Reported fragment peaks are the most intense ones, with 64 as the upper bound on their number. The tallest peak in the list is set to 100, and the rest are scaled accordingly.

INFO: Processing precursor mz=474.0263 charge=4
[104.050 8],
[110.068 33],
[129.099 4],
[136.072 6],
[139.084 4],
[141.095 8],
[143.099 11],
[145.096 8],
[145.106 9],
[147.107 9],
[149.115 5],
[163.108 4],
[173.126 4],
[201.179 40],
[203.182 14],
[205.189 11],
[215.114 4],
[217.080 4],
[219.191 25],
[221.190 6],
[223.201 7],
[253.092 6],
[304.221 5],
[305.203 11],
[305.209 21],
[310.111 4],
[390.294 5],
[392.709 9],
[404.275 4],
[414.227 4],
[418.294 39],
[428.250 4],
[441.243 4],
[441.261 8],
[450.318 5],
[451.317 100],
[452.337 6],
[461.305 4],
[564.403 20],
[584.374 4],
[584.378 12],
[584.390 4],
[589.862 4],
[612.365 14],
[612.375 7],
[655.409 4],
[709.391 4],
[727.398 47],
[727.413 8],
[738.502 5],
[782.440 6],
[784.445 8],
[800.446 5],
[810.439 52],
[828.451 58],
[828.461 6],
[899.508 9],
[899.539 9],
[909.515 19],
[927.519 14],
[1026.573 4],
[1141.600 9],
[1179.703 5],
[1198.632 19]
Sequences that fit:
1. [+304.2054]-LGHDTVVDGMIK[+304.2054] | 0.99
Precursor error: +5.8 ppm
Matched intensity: 58%
Protein: Acetoacetyl-coenzyme A thiolase (ACAT, A0A0R4UZT6)
Location: 144-155
Organism: Arachis hypogaea
Residues whose order the peaks leave open: G2-H3
Fragment annotation:
  104.050 M immonium
  110.068 H immonium
  217.080 DT internal
  253.092 HD internal
  305.209 tag ion
  310.111 GHD internal
  418.294 b1
  451.317 y1
  564.403 y2
  584.378 a3
  612.375 b3
  709.391 b4-H2O
  727.398 b4
  810.439 b5-H2O
  828.451 b5
  909.515 b6-H2O
  927.519 b6
  1026.573 b7
  1141.600 b8
  1198.632 b9

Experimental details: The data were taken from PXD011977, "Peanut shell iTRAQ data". Sample: Arachis hypogaea. Conditions of this sample: run type: fraction series; material: shell; extract: high-pH reversed-phase peptide fraction; itraq channels: mixed treatment conditions. The digesting enzyme was trypsin. Spectrometer: TripleTOF 5600.